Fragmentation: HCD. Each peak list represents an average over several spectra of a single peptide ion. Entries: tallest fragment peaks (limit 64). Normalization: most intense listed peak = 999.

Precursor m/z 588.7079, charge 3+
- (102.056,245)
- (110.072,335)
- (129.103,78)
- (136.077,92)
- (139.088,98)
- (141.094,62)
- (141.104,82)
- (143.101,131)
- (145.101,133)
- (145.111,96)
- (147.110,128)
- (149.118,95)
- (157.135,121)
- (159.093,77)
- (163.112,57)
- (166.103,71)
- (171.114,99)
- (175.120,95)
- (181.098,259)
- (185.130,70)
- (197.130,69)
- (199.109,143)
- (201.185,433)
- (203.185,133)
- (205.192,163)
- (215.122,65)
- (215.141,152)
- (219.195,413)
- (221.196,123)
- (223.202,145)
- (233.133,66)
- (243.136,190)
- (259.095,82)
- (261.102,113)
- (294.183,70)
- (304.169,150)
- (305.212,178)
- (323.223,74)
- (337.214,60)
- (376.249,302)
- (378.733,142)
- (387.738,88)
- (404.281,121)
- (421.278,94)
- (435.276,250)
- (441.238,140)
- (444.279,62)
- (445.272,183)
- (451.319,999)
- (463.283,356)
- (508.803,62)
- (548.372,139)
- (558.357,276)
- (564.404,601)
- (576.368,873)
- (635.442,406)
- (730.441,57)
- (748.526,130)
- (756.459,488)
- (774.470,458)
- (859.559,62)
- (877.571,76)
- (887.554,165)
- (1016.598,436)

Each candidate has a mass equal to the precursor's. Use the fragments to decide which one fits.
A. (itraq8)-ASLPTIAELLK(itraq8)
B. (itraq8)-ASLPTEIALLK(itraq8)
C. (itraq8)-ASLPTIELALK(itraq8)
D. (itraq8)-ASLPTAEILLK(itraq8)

C, which is (itraq8)-ASLPTIELALK(itraq8). Count the b and y ions that match: 8 for A, 8 for B, 11 for C and 6 for D.

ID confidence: 0.99
Peaks accounted for: 451.319 is y1, 576.368 is b3, 564.404 is y2, 756.459 is b5-H2O, 774.470 is b5, 1016.598 is b7, 635.442 is y3, 463.283 is b2, 376.249 is b1, 558.357 is b3-H2O, 181.098 is int(PT-H2O), 102.056 is immonium E, 243.136 is int(IE), 445.272 is b2-H2O, 305.212 is intact tag, 887.554 is b6, 215.141 is int(TI), 199.109 is int(PT), 441.238 is int(PTIE), 548.372 is a3, 748.526 is y4, 157.135 is int(LA-CO), 171.114 is int(PT-CO), 877.571 is y5, 185.130 is int(LA), 197.130 is int(TI-H2O), 859.559 is y5-H2O